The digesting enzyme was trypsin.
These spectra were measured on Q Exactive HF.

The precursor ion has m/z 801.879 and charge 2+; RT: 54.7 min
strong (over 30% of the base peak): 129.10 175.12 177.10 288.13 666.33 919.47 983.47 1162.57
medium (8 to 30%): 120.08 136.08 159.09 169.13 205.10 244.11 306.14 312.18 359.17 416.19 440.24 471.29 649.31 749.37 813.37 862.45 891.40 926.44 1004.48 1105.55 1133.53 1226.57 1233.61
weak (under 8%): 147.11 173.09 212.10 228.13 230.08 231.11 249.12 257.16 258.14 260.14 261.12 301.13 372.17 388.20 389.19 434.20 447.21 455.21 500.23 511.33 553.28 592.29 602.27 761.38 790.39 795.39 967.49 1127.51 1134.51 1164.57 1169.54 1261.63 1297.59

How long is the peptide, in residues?
It contains 14 residues.

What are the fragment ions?
175.12: y1
312.18: y2
440.24: y3
666.33: y5
813.37: y6
926.44: y7
983.47: y8
1169.54: y9
1226.57: y10
1297.59: y11
649.31: y11(2+)
205.10: b2
306.14: b3
434.20: b5
790.39: b8
749.37: y6-CH4SO
862.45: y7-CH4SO
919.47: y8-CH4SO
1105.55: y9-CH4SO
1162.57: y10-CH4SO
1233.61: y11-CH4SO
288.13: b3-H2O
359.17: b4-H2O
416.19: b5-H2O
602.27: b6-H2O
177.10: a2
173.09: internal-TA
231.11: internal-FT-H2O
244.11: internal-GW
249.12: internal-FT
261.12: internal-LM(ox)
301.13: internal-GWG
120.08: imm. F
159.09: imm. W

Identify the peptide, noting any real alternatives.
GFTAGWGLM(ox)PEQHR
How sure: 0.99

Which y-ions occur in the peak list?
y1, y2, y3, y5, y6, y7, y8, y9, y10 and y11.

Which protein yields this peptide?
C3/C5 convertase (DPMN_149684, A0A9D4J5J2), residues 551 to 564.

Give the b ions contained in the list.
b2, b3, b5 and b8.

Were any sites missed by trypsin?
None were missed.